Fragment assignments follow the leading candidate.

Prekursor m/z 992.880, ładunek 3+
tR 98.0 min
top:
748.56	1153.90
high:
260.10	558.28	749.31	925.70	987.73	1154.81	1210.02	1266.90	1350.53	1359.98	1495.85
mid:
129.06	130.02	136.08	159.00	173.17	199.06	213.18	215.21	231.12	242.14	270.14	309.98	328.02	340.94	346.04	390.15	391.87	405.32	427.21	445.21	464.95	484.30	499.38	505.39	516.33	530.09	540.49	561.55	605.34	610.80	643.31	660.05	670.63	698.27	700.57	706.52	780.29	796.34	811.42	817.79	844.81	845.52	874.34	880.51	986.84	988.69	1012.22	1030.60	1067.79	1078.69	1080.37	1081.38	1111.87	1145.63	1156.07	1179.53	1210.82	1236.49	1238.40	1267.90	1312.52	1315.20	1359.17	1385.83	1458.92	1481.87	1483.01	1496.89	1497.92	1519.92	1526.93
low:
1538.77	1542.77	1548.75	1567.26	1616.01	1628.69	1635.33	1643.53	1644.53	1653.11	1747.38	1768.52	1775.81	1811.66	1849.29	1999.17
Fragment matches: {"260.10": "y2", "561.55": "y5", "530.09": "y9^2+", "1495.85": "y13", "748.56": "y13^2+", "499.38": "y13^3+", "925.70": "y16^2+", "1153.90": "y21^2+", "1210.02": "y22^2+", "1266.90": "y23^2+", "346.04": "b3", "445.21": "b4", "558.28": "b5", "1481.87": "b14", "1359.17": "b25^2+", "129.06": "y1-18", "130.02": "y1-17", "242.14": "y2-18", "199.06": "b2-18", "328.02": "b3-18", "427.21": "b4-18", "643.31": "a6", "1483.01": "b14 M+1", "1496.89": "y13 M+1"}
What it could be:
- ESEVLIGNLGDKLIPPQDILRDVSDLK - fairly high, 90%
Molecular formula: C131H222N34O44 | Matched intensity: 40% | Bonds covered: 9 of 26 | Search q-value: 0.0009 | Source protein: Exocyst complex component 4 (Exoc4, O35382) | Protein positions: 683-709 | Measured neutral mass: 2975.618 Da

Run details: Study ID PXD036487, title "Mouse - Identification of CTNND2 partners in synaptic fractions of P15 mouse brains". The origin of the sample is Mus musculus. The sample: strain: Swiss; material: brain synaptic membrane fraction; time: postnatal day 15. The protease here was trypsin. Spectra were recorded on Orbitrap Fusion using HCD fragmentation. Fragment tolerance: 0.5 m/z.